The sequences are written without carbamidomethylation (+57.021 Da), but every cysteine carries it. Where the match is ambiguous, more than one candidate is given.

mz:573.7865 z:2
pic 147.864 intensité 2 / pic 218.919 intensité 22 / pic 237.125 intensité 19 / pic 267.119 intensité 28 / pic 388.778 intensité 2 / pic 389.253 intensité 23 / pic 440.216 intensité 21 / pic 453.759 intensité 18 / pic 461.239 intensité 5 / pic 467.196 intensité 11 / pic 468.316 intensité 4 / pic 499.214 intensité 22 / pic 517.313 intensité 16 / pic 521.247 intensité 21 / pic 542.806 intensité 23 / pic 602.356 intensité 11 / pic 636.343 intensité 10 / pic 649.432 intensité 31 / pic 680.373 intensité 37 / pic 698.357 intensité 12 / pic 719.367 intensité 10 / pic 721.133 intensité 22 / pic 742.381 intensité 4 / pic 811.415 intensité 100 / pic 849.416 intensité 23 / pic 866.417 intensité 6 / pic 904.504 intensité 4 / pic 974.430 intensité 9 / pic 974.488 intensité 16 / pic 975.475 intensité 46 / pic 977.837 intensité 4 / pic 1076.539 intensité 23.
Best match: ATYMYQTIR 0.99
Modifications: none | Theoretical neutral mass: 1145.5539 Da | Mass error: +3.9 ppm | Cleavages seen: 5 of 8 | Organism: Chlamydomonas reinhardtii | Neutral mass: 1145.558 Da
Peak annotations:
pic 147.864 intensité 2 unassigned / pic 218.919 intensité 22 unassigned / pic 237.125 intensité 19 unassigned / pic 267.119 intensité 28 unassigned / pic 388.778 intensité 2 unassigned / pic 389.253 intensité 23 y3 / pic 440.216 intensité 21 unassigned / pic 453.759 intensité 18 unassigned / pic 461.239 intensité 5 unassigned / pic 467.196 intensité 11 b4 / pic 468.316 intensité 4 unassigned / pic 499.214 intensité 22 unassigned / pic 517.313 intensité 16 y4 / pic 521.247 intensité 21 unassigned / pic 542.806 intensité 23 unassigned / pic 602.356 intensité 11 unassigned / pic 636.343 intensité 10 unassigned / pic 649.432 intensité 31 unassigned / pic 680.373 intensité 37 y5 / pic 698.357 intensité 12 unassigned / pic 719.367 intensité 10 unassigned / pic 721.133 intensité 22 unassigned / pic 742.381 intensité 4 unassigned / pic 811.415 intensité 100 y6 / pic 849.416 intensité 23 unassigned / pic 866.417 intensité 6 unassigned / pic 904.504 intensité 4 unassigned / pic 974.430 intensité 9 unassigned / pic 974.488 intensité 16 y7 / pic 975.475 intensité 46 unassigned / pic 977.837 intensité 4 unassigned / pic 1076.539 intensité 23 unassigned.

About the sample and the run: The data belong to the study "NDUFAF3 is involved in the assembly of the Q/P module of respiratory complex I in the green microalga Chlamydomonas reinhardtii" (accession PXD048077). Organism of origin: Chlamydomonas reinhardtii. Experimental condition: material: purified mitochondria; extract: immunoprecipitation eluate. Digestion was done with trypsin. Data acquired on Q Exactive.